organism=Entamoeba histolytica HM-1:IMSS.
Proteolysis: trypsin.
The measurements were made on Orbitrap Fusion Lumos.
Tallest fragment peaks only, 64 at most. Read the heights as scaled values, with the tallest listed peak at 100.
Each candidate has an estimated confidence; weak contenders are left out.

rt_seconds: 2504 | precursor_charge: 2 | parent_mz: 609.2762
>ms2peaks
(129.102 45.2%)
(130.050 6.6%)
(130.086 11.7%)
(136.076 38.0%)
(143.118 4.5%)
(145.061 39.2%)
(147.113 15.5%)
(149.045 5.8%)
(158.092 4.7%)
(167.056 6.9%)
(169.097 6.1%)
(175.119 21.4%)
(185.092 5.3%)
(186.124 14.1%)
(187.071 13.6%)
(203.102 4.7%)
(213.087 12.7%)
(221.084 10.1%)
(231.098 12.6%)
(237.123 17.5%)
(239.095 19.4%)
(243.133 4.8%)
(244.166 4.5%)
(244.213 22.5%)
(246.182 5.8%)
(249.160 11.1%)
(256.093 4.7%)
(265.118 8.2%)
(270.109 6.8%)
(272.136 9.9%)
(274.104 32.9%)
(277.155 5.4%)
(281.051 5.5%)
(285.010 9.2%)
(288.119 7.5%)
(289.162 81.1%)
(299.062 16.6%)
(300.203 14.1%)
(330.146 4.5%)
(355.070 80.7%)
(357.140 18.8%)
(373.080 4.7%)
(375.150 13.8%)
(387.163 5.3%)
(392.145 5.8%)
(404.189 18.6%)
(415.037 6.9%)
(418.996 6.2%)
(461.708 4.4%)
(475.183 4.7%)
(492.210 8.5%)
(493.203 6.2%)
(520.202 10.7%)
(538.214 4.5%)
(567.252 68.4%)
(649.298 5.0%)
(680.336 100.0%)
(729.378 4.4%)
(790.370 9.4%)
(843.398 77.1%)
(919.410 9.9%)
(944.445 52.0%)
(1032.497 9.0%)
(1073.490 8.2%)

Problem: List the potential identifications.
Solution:
1. SGETYLYDNR | 0.99

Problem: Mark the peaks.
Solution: y1 175.119 | y2 289.162 | y3 404.189 | y4 567.252 | y5 680.336 | y6 843.398 | y7 944.445 | y8 1073.490 | b2 145.061 | b3 274.104 | b4 375.150 | b5 538.214 | y1-NH3 158.092 | y2-NH3 272.136 | y3-NH3 387.163 | b3-H2O 256.093 | b4-H2O 357.140 | b5-H2O 520.202 | internal GE 187.071 | internal ET-CO 203.102 | internal ET-H2O 213.087 | internal ET 231.098 | internal TY-CO 237.123 | internal YL-CO 249.160 | internal TY 265.118 | internal GET-H2O 270.109 | internal YL 277.155 | internal GET 288.119 | imm. Y 136.076

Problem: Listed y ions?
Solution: y1, y2, y3, y4, y5, y6, y7 and y8.

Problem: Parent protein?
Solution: proton-translocating NAD(P)(+) transhydrogenase (EHI_055400, B1N4I3), residues 877 to 886 (shared; other genes: 1).